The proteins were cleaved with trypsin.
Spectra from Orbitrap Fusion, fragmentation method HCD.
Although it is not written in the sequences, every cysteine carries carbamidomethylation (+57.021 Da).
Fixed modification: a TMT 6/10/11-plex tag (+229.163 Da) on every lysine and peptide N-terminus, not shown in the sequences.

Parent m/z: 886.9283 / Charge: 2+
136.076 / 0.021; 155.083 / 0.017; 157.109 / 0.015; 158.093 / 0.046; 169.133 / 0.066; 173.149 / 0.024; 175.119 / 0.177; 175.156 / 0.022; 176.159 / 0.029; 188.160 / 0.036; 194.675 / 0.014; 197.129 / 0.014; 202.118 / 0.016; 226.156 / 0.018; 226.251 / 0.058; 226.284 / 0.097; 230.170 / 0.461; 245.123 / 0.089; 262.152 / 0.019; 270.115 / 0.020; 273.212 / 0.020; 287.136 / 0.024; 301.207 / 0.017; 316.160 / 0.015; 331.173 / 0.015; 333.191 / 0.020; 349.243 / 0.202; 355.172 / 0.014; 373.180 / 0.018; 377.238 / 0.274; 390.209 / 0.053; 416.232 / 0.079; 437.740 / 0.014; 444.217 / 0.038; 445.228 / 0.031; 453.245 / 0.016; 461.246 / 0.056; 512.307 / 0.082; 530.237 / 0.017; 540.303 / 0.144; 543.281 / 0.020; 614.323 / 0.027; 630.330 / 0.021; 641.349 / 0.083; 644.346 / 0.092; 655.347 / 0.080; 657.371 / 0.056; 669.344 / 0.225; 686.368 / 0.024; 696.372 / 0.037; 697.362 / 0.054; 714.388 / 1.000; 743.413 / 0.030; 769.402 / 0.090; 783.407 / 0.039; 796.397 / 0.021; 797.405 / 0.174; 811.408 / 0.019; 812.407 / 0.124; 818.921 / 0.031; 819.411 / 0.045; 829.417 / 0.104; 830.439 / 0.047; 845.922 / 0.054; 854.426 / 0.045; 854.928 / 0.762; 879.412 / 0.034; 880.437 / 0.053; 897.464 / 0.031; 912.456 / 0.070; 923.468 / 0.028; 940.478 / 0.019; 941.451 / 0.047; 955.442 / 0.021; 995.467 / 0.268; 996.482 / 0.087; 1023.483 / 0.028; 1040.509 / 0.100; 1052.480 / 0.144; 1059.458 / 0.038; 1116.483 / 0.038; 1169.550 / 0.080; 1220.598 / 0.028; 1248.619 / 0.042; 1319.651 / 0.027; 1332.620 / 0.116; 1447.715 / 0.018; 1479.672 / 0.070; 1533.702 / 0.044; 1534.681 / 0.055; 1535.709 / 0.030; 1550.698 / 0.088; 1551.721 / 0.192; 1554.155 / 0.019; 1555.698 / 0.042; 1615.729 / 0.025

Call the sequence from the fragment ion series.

With m/z 886.9283 and charge 2+, the precursor has a neutral mass of 1771.842 Da.

From the C-terminus, the y series, with water plus one proton (19.018) as its origin:
y1 175.119: +156.101 = R
y2 262.152: +87.033 = S
y3 333.191: +71.039 = A
y4 390.209: +57.018 = G
y5 461.246: +71.037 = A
y7 657.371: +196.125 = a gap consistent with P + V
y8 714.388: +57.017 = G
y9 829.417: +115.029 = tentatively D
Delta mass, final y ion to intact peptide (MH+): 943.43 = an unassigned stretch

Reading the b ions from the N-terminus, with a proton (1.007) as the start:
b1 377.238: +376.231 = F with the terminal +229.16
b2 540.303: +163.065 = Y
b3 669.344: +129.041 = E
b4 797.405: +128.061 = Q
b6 1059.458: +262.053 = a gap consistent with D + M(+15.99)
b7 1116.483: +57.025 = G

Between the cleavages of b 797.405 and y 829.417, by the precursor mass: 147.03 = M(+15.99)

Together the steps give FYEQM[+15.9949]<gap 115.029>G<gap 196.125>AGASR, with each open stretch written as its mass.

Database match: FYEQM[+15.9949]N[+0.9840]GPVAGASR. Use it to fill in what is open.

- N[+0.9840]: calculated 115.027, observed 115.029
- PV: calculated 196.121, observed 196.125
Total: 1771.840 Da calculated, 1771.842 Da from the precursor.

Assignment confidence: 99%
Labelled peaks: [(175.12, "y1+"), (262.15, "y2+"), (333.19, "y3+"), (390.21, "y4+"), (461.25, "y5+"), (657.37, "y7+"), (714.39, "y8+"), (829.42, "y9+"), (377.24, "b1+"), (540.30, "b2+"), (669.34, "b3+"), (797.41, "b4+"), (1059.46, "b6+"), (1116.48, "b7+"), (157.11, "y1-H2O+"), (158.09, "y1-NH3+"), (245.12, "y2-NH3+"), (316.16, "y3-NH3+"), (373.18, "y4-NH3+"), (444.22, "y5-NH3+"), (543.28, "y6-NH3+"), (696.37, "y8-H2O+"), (697.36, "y8-NH3+"), (811.41, "y9-H2O+"), (912.46, "y10-CH4SO+"), (1040.51, "y11-CH4SO+"), (1169.55, "y12-CH4SO+"), (1332.62, "y13-CH4SO+"), (880.44, "b5-CH4SO+"), (995.47, "b6-CH4SO+"), (1319.65, "b10-CH4SO+"), (349.24, "a1+"), (512.31, "a2+"), (641.35, "a3+"), (769.40, "a4+"), (854.93, "parent-CH4SO++"), (155.08, "int GP"), (169.13, "int PV-CO"), (197.13, "int PV"), (287.14, "int AGAS"), (136.08, "imm Y"), (230.17, "intact tag")]